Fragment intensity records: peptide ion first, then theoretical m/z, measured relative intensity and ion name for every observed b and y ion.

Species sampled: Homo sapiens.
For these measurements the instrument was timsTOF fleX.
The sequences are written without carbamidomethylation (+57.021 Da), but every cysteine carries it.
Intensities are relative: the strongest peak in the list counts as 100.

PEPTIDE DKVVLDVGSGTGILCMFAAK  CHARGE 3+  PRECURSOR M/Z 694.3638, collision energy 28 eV
244.129 62 b(2)
364.167 87 y(6)^2+
420.709 68 y(7)^2+
436.255 29 y(4)
442.266 49 b(4)
555.350 55 b(5)
556.286 75 y(10)^2+
564.798 59 b(12)^2+
567.296 22 y(5)
584.796 100 y(11)^2+
621.340 73 b(13)^2+
656.823 51 y(13)^2+
670.377 39 b(6)
677.882 75 b(14)^2+
706.357 76 y(14)^2+
727.327 65 y(6)
763.871 53 y(15)^2+
769.445 22 b(7)
820.413 35 y(16)^2+
826.467 86 b(8)
840.411 68 y(7)
913.499 64 b(9)
932.471 40 b(18)^2+
953.495 36 y(8)
970.520 68 b(10)
1010.516 44 y(9)
1071.568 24 b(11)
1111.564 49 y(10)
1128.589 49 b(12)
1168.585 38 y(11)
1241.674 9 b(13)
1312.639 46 y(13)
1354.758 46 b(14)

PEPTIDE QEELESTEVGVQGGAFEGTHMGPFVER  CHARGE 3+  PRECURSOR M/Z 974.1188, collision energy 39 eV
304.162 68 y(2)
387.151 63 b(3)
500.235 53 b(4)
565.774 19 y(10)^2+
629.278 65 b(5)
630.296 39 y(11)^2+
647.351 34 y(5)
703.830 86 y(12)^2+
704.373 24 y(6)
716.310 41 b(6)
796.370 55 y(15)^2+
817.357 10 b(7)
835.413 41 y(7)
860.399 65 y(16)^2+
909.933 51 y(17)^2+
938.444 74 y(18)^2+
987.978 100 y(19)^2+
1052.500 51 y(20)^2+
1102.490 12 b(10)
1103.023 72 y(21)^2+
1146.539 34 y(22)^2+
1211.061 51 y(23)^2+
1267.603 68 y(24)^2+

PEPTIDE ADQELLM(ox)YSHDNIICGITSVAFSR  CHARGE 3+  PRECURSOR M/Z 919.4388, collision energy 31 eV
409.219 58 y(3)
444.173 40 b(4)
469.259 24 y(9)^2+
480.257 48 y(4)
549.274 57 y(10)^2+
557.257 34 b(5)
579.325 40 y(5)
605.816 69 y(11)^2+
662.358 49 y(12)^2+
666.357 63 y(6)
670.341 43 b(6)
717.304 39 b(12)^2+
767.405 88 y(7)
773.846 50 b(13)^2+
817.376 39 b(7)
830.388 100 b(14)^2+
845.422 59 y(15)^2+
880.489 37 y(8)
910.403 7 b(15)^2+
937.510 70 y(9)
938.914 46 b(16)^2+
980.439 20 b(8)
995.456 54 b(17)^2+
1043.988 52 y(18)^2+
1045.980 52 b(18)^2+
1089.496 39 b(19)^2+
1097.541 17 y(10)
1100.530 48 y(19)^2+
1139.030 34 b(20)^2+
1157.072 7 y(20)^2+
1174.548 76 b(21)^2+
1210.625 31 y(11)
1248.083 38 b(22)^2+
1291.599 24 b(23)^2+